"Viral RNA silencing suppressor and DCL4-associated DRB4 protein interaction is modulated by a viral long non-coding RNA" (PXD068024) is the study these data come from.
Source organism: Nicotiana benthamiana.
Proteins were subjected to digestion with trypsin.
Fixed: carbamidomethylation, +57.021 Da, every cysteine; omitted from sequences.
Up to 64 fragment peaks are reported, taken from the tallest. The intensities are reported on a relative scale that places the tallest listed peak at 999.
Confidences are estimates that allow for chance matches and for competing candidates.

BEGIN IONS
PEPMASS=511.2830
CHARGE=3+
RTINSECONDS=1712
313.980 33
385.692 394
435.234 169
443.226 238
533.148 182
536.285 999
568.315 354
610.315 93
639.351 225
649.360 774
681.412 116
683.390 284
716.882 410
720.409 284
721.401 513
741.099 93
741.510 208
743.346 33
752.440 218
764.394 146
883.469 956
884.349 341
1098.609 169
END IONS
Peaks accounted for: y3 435.234, y4 536.285, y5 649.360, y13^2 716.882, y6 720.409, b9 883.469
Ranking:
1. VKGPLGEMAITYPR [0.90]
Mods: none | Formula: C69H114N18O19S | Calculated mass: 1530.8228 Da | Precursor error: +2.8 ppm | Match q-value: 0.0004 | Precursor neutral mass: 1530.827 Da